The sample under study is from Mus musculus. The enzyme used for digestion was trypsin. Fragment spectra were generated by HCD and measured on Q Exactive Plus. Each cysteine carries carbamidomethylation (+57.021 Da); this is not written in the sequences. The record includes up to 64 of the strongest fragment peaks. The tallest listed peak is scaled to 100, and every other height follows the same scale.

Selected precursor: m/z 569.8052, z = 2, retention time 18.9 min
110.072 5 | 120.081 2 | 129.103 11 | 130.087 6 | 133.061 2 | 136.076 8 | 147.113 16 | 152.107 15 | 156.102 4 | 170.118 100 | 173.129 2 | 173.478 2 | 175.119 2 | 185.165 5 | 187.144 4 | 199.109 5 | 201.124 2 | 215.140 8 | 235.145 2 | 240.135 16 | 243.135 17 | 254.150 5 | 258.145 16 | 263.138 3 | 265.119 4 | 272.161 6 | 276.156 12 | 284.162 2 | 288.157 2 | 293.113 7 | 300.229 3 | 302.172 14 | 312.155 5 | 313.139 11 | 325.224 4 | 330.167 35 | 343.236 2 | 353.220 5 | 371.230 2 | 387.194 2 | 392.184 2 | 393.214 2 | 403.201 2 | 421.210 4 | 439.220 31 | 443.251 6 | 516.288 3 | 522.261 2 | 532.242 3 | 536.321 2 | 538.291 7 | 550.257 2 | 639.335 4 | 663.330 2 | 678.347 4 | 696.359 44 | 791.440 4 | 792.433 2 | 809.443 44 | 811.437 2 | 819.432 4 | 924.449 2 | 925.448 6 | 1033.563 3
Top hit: DK(+86.04)LGTVYEK, fairly high, 90%
Chemical formula: C51H83N11O18 | Theoretical neutral mass: 1137.5918 Da | Precursor mass error: +3.6 ppm | Matched intensity: 56% | Backbone bonds with an ion: 7 of 8 | Source protein: Heat shock 70 kDa protein 4L (Hspa4l, P48722) | Location: 633-641 | Taxon: Mus musculus | Order not fixed by the main ion series: D1-K2
Ion assignments: 147.113 (y1), 276.156 (y2), 439.220 (y3), 538.291 (y4), 639.335 (y5), 696.359 (y6), 809.443 (y7), 330.167 (b2), 443.251 (b3), 129.103 (y1-H2O), 130.087 (y1-NH3), 258.145 (y2-H2O), 421.210 (y3-H2O), 678.347 (y6-H2O), 312.155 (b2-H2O), 313.139 (b2-NH3), 302.172 (a2), 173.129 (internal TV-CO), 201.124 (internal TV), 235.145 (internal VY-CO), 254.150 (internal LGT-H2O), 263.138 (internal VY), 265.119 (internal YE-CO), 272.161 (internal LGT), 293.113 (internal YE), 371.230 (internal LGTV), 392.184 (internal VYE), 136.076 (imm. Y)